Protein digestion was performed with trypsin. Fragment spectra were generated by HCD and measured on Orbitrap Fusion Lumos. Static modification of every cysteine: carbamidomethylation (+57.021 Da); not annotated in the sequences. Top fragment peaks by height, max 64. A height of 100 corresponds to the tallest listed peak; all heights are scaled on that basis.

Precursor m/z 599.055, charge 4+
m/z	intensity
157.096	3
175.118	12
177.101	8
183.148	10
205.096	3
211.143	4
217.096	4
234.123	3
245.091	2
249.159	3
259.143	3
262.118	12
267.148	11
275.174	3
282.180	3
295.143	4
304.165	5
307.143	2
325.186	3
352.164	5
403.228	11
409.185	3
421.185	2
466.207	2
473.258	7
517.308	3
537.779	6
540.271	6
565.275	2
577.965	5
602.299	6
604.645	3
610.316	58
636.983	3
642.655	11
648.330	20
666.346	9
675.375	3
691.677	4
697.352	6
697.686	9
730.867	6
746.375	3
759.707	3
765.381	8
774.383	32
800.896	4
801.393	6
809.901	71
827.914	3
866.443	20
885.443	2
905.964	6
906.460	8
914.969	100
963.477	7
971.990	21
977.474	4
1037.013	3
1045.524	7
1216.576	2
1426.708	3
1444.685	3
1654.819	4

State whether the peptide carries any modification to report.
No modifications to list.

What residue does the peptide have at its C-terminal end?
It is arginine (R).

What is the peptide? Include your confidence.
VGFFNPIASEKEEGTRLDLDR
Conf.: 99%

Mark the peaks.
175.12 (y1 +R), 403.23 (y3 +LD), 473.26 (y8^2+), 537.78 (y9^2+ +E), 602.30 (y10^2+ +E), 666.35 (y11^2+ +K), 730.87 (y12^2+ +E), 774.38 (y13^2+ +S), 809.90 (y14^2+ +A), 540.27 (y14^3+), 866.44 (y15^2+ +I), 577.97 (y15^3+), 914.97 (y16^2+ +P), 610.32 (y16^3+), 971.99 (y17^2+ +N), 648.33 (y17^3+), 1045.52 (y18^2+ +F), 697.35 (y18^3+), 746.38 (y19^3+ +F), 765.38 (y20^3+ +G), 157.10 (b2 +VG), 304.17 (b3 +F), 565.28 (b5 +FN), 800.90 (y14-18^2+), 801.39 (y14-17^2+), 905.96 (y16-18^2+), 906.46 (y16-17^2+), 963.48 (y17-17^2+), 1037.01 (y18-17^2+), 177.10 (internal GF-28), 183.15 (internal PI-28), 205.10 (internal GF), 211.14 (internal PI), 234.12 (internal FN-28), 262.12 (internal FN), 267.15 (internal FF-28), 282.18 (internal PIA), 295.14 (internal FF), 325.19 (internal NPI), 352.16 (internal GFF), 409.19 (internal FFN), 466.21 (internal GFFN), 697.69 (y18^3+ 13C)

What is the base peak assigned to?
Peak at m/z 914.969, assigned y16^2+: the last 16 residues (PIASEKEEGTRLDLDR), charge 2+.